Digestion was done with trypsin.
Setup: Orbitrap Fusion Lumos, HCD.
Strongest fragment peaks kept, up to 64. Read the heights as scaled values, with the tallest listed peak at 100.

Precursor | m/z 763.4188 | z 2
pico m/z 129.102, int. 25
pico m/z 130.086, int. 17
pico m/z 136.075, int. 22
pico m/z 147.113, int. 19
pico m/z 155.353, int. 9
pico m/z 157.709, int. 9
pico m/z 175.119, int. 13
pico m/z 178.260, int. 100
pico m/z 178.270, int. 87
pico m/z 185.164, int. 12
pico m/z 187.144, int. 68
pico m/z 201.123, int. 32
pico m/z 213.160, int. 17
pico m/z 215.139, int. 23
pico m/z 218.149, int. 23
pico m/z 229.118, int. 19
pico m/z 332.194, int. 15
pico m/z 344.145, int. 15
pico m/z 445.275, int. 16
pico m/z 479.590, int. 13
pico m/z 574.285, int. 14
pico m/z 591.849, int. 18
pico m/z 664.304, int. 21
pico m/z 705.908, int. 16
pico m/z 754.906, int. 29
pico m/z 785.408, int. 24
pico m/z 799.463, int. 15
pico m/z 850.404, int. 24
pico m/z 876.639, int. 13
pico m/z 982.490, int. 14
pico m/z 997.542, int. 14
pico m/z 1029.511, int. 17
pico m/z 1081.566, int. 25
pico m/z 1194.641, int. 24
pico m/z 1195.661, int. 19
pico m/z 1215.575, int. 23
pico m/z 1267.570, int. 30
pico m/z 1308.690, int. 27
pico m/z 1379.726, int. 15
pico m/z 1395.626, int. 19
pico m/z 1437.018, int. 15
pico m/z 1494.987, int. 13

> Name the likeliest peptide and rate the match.
#1 DLDINRPGTVLNAK [very high]

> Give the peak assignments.
y(1) +K 147.11
y(2) +A 218.15
y(3) +N 332.19
y(4) +L 445.28
y(8) 799.46
y(11)++ +INR 591.85
y(13)++ +LD 705.91
b(2) +DL 229.12
b(3) +D 344.15
b(9) 982.49
b(10) +V 1081.57
b(11) +L 1194.64
b(12) +N 1308.69
b(13) +A 1379.73
y(1)-H2O 129.10
y(1)-NH3 130.09
a(2) 201.12
parent-NH3++ 754.91

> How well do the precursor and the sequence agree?
-1.9 ppm, based on a calculated m/z of 763.4203.